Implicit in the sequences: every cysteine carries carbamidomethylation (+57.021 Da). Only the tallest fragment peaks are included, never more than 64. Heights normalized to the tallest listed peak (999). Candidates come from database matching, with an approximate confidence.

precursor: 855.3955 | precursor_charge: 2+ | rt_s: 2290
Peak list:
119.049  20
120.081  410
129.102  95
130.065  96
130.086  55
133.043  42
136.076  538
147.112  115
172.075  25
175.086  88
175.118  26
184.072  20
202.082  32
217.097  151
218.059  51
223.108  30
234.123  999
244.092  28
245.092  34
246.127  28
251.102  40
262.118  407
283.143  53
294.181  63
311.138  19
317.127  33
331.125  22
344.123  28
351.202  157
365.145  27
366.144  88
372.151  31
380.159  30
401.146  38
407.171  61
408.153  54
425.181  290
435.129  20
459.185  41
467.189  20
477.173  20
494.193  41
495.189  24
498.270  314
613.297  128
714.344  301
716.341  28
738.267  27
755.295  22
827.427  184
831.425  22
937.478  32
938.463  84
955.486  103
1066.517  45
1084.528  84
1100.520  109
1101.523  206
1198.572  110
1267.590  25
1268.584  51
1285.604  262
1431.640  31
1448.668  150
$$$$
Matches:
- NFYSNEQITDFGFK 0.99
Modified residues: none
Explained intensity: 82%
Bonds covered: 12 of 13
Source protein: Cubilin (CUBN, O60494)
Organism: Homo sapiens
Precursor neutral mass: 1708.776 Da
Peak identities:
  120.08 Imm-F
  129.10 y1-18
  130.09 y1-17
  136.08 Imm-Y
  147.11 y1
  184.07 int. SN-18
  202.08 int. SN
  223.11 int. YS-28
  234.12 a2
  244.09 int. NE
  245.09 b2-17
  251.10 int. YS
  262.12 b2
  283.14 int. FY-28
  294.18 y2
  311.14 int. FY
  331.13 int. SNE
  351.20 y3
  365.15 int. YSN
  372.15 int. NEQ
  407.17 b3-18
  408.15 b3-17
  425.18 b3
  459.19 int. SNEQ
  467.19 int. DFGF
  495.19 b4-17
  498.27 y4
  613.30 y5
  714.34 y6
  738.27 b6-17
  755.30 b6
  827.43 y7
  937.48 y8-18
  938.46 y8-17
  955.49 y8
  1066.52 y9-18
  1084.53 y9
  1198.57 y10
  1267.59 y11-18
  1268.58 y11-17
  1285.60 y11
  1431.64 y12-17
  1448.67 y12

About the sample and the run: In terms of species, the sample is from Homo sapiens. Conditions of this sample: material: urine; clinical group: healthy; extract: protein fraction (ultrafiltration retentate, digested); fraction: fraction 3-5; method: LC-MS/MS, Q Exactive. The experiment used HCD for fragmentation.